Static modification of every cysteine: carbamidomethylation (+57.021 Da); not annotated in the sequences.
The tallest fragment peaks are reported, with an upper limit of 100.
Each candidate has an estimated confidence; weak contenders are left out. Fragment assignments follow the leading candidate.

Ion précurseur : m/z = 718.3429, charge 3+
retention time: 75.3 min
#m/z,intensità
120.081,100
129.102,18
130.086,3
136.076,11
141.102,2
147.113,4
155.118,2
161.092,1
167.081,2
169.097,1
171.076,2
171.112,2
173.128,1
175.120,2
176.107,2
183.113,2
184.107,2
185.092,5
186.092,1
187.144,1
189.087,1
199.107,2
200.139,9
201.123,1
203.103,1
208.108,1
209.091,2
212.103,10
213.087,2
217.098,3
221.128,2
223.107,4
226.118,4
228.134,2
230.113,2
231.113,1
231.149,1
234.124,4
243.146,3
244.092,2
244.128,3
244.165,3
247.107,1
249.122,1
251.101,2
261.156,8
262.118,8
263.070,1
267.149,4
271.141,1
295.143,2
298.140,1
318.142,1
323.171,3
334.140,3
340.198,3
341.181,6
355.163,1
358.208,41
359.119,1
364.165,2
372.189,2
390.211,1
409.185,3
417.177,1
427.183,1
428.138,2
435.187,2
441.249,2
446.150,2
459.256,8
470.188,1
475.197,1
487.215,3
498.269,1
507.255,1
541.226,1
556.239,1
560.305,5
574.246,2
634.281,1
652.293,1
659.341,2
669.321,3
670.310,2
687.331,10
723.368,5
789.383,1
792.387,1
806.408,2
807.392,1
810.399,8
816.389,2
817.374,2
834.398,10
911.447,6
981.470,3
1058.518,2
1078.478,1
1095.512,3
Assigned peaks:
  147.113 y(1)
  261.156 y(2)
  358.208 y(3)
  459.256 y(4)
  560.305 y(5)
  723.368 y(6)
  810.399 y(7)
  911.447 y(8)
  1058.518 y(9)
  243.146 b(2)
  372.189 b(3)
  487.215 b(4)
  574.246 b(5)
  687.331 b(6)
  834.398 b(7)
  981.470 b(8)
  1095.512 b(9)
  129.102 y(1)-H2O
  130.086 y(1)-NH3
  244.128 y(2)-NH3
  340.198 y(3)-H2O
  341.181 y(3)-NH3
  441.249 y(4)-H2O
  221.128 y(4)-H2O++
  792.387 y(7)-H2O
  226.118 b(2)-NH3
  355.163 b(3)-NH3
  470.188 b(4)-NH3
  556.239 b(5)-H2O
  669.321 b(6)-H2O
  670.310 b(6)-NH3
  816.389 b(7)-H2O
  817.374 b(7)-NH3
  1078.478 b(9)-NH3
  806.408 a(7)
  161.092 internal TS-CO
  171.076 internal TS-H2O
  171.112 internal TP-CO
  173.128 internal SL-CO
  183.113 internal SL-H2O
  184.107 internal PN-CO
  185.092 internal TT-H2O
  189.087 internal TS
  199.107 internal TP
  201.123 internal SL
  203.103 internal TT
  212.103 internal PN
  223.107 internal SY-CO
  231.113 internal FT-H2O
  234.124 internal FN-CO
  244.092 internal NE
  249.122 internal FT
  251.101 internal SY
  262.118 internal FN
  267.149 internal FF-CO
  295.143 internal FF
  359.119 internal NED
  409.185 internal FFN
  446.150 internal NEDS
  120.081 imm F
  136.076 imm Y
Match: KNEDSLFFNFTSYTTPNK
Assignment confidence: confident, 99%
Modifications: none; Mass error: -2.1 ppm; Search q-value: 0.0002; Organism: Treponema denticola; Measured neutral mass: 2152.007 Da

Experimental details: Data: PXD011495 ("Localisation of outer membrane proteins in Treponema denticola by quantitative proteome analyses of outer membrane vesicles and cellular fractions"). This one is from Treponema denticola ATCC 35405. Sample conditions: strain: ATCC 35405. Protease for the digest: trypsin. The peptides were measured on Q Exactive.